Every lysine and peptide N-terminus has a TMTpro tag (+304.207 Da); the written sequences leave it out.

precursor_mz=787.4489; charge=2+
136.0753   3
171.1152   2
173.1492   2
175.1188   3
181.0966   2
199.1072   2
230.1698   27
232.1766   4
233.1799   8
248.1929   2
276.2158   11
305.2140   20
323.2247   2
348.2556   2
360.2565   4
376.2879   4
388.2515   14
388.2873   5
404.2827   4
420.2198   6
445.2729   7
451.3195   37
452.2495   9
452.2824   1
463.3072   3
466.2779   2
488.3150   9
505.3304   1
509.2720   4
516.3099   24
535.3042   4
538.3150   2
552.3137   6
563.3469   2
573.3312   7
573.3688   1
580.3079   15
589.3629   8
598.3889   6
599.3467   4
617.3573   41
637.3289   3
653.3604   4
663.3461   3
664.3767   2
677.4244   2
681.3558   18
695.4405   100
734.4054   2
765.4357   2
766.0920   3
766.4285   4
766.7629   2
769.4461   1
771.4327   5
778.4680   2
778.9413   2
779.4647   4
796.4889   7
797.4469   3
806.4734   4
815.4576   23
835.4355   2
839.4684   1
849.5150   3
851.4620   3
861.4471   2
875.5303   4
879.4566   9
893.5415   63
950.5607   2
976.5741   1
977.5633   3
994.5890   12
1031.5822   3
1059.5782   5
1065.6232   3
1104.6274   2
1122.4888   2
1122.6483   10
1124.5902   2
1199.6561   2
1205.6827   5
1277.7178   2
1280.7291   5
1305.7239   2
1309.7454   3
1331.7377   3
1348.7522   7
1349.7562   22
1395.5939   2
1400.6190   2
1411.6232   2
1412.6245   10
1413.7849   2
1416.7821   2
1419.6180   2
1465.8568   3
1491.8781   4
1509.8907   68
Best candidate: M(ox)GATPTPFK 99%
Modifications: oxidation on M1 | Molecular formula: C59[13C]14H118N12[15N]4O19S | Monoisotopic mass: 1572.8831 Da | Mass error: +0.1 ppm | Cleavages seen: 8 of 8 | Source protein: Tight junction protein 2 (Tjp2, Q9Z0U1) | Protein's organism: Mus musculus | Measured neutral mass: 1572.883 Da | Order not fixed by the main ion series: none
Peak identities:
181.0966  int. TP-H2O
199.1072  int. TP
305.2140  cleaved tag
445.2729  b2-CH4SO
451.3195  y1
452.2495  b1
509.2720  b2
516.3099  b3-CH4SO
552.3137  a3
580.3079  b3
598.3889  y2
617.3573  b4-CH4SO
653.3604  a4
663.3461  b4-H2O
681.3558  b4
695.4405  y3
778.9413  parent-NH3(2+)
779.4647  y4-NH3
796.4889  y4
815.4576  b6-CH4SO
851.4620  a6
861.4471  b6-H2O
875.5303  y5-H2O
879.4566  b6
893.5415  y5
976.5741  y6-H2O
977.5633  y6-NH3
994.5890  y6
1059.5782  b8-CH4SO
1065.6232  y7
1104.6274  y8-H2O
1122.6483  y8

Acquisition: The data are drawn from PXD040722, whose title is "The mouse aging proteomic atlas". The sample was taken from Mus musculus. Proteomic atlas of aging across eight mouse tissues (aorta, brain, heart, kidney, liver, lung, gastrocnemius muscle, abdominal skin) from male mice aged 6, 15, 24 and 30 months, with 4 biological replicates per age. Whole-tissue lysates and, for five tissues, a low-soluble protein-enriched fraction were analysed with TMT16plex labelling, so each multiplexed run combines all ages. Conditions of this sample: strain: C57BL/6J; genotype: wild type; mixed in run: ages 6, 15, 24 and 30 months. The peptides result from digestion with trypsin. The mass spectrometer was Orbitrap Fusion Lumos.